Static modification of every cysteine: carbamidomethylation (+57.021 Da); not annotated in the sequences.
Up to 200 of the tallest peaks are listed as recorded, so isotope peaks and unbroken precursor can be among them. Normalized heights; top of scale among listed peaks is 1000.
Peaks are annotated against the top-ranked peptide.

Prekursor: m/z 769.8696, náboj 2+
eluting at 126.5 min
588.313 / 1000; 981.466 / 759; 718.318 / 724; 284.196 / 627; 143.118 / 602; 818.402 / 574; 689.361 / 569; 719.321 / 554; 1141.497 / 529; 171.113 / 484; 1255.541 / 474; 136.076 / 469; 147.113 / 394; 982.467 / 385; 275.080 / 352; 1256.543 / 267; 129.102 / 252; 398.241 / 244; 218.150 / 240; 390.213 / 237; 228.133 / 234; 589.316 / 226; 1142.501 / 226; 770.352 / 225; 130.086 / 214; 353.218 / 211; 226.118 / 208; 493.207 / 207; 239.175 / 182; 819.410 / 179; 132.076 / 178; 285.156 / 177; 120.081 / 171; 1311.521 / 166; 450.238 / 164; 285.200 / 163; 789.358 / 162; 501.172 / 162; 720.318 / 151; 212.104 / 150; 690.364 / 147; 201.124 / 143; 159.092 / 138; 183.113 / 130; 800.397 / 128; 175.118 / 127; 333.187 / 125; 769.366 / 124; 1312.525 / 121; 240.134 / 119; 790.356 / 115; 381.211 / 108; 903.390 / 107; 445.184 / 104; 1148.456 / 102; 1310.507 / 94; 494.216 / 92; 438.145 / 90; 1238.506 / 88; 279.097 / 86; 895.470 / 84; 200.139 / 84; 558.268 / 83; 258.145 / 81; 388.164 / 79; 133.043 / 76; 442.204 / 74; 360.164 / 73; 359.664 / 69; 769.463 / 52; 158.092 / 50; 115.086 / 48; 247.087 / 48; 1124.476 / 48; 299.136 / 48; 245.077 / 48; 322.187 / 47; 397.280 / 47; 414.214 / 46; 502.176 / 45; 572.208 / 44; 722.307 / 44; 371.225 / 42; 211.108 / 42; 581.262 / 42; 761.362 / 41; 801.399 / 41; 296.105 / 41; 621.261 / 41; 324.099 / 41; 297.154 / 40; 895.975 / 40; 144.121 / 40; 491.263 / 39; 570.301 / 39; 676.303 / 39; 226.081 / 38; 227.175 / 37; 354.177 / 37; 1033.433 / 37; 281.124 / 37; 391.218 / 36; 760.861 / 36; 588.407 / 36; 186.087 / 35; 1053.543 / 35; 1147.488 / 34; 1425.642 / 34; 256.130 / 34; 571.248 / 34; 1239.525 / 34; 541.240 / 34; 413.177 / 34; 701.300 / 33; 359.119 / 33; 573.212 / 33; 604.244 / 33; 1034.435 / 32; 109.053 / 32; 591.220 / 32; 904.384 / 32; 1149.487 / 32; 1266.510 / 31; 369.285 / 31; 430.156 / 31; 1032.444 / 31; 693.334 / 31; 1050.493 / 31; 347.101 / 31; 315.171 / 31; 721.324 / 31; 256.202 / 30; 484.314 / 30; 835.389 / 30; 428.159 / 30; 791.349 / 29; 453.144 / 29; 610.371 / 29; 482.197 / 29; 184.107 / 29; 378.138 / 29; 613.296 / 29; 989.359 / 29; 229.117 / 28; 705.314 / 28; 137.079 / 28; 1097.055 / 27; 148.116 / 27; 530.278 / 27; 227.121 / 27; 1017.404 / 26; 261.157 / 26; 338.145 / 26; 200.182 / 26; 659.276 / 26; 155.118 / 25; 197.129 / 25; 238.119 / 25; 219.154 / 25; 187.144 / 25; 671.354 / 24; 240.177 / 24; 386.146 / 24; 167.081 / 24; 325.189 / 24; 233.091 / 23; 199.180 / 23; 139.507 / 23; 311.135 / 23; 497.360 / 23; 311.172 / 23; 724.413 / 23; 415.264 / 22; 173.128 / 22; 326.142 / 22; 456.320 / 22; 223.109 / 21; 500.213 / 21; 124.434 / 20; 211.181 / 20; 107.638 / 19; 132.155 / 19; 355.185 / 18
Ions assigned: 147.11 [y1] | 390.21 [y3] | 491.26 [y4] | 588.31 [y5] | 689.36 [y6] | 818.40 [y7] | 981.47 [y8] | 1141.50 [y9] | 571.25 [y9^2+] | 1255.54 [y10] | 1425.64 [y12] | 171.11 [b2] | 284.20 [b3] | 398.24 [b4] | 558.27 [b5] | 129.10 [y1-H2O] | 130.09 [y1-NH3] | 570.30 [y5-H2O] | 671.35 [y6-H2O] | 800.40 [y7-H2O] | 1124.48 [y9-NH3] | 1238.51 [y10-NH3] | 676.30 [y11-NH3^2+] | 381.21 [b4-NH3] | 541.24 [b5-NH3] | 143.12 [a2] | 256.20 [a3] | 530.28 [a5] | 760.86 [prec-H2O^2+] | 200.14 [internal IN-CO] | 228.13 [internal IN] | 238.12 [internal PTG-H2O] | 247.09 [internal NC-CO] | 256.13 [internal PTG] | 275.08 [internal NC] | 285.16 [internal GIN] | 296.11 [internal CY-CO] | 324.10 [internal CY] | 388.16 [internal INC] | 438.15 [internal NCY] | 445.18 [internal GINC] | 453.14 [internal CYE] | 133.04 [imm. C(cam)] | 136.08 [imm. Y] | 159.09 [imm. W] | 137.08 [imm. Y isotope] | 144.12 [a2 isotope] | 148.12 [y1 isotope] | 285.20 [b3 isotope] | 391.22 [y3 isotope] | 589.32 [y5 isotope] | 690.36 [y6 isotope] | 761.36 [prec-H2O^2+ isotope] | 801.40 [y7-H2O isotope] | 819.41 [y7 isotope] | 982.47 [y8 isotope] | 1142.50 [y9 isotope] | 1256.54 [y10 isotope]
Match: LGINCYETPTGWK (near certain, 99%)
Modified residues: only the fixed ones
Molecular formula: C69H103N17O21S
Mass error: +0.7 ppm
Backbone bonds with an ion: 11 of 12
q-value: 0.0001

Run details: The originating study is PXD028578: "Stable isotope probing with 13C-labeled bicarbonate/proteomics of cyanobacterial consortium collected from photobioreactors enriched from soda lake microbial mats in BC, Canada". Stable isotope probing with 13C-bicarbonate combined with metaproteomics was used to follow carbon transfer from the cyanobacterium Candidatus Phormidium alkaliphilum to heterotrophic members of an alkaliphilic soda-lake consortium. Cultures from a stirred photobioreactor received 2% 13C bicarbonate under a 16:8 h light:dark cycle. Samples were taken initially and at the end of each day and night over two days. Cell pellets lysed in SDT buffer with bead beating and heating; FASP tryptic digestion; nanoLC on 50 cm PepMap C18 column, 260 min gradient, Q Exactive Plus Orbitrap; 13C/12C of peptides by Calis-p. Recorded for this sample: organism: cyanobacterial consortium (Candidatus Phormidium alkaliphilum with heterotrophic bacteria); material: cell pellet; treatment: 13C-bicarbonate (2% 13C); setting: stirred photobioreactor, 16:8 h light:dark. The digest was prepared with trypsin. The experiment used HCD for fragmentation.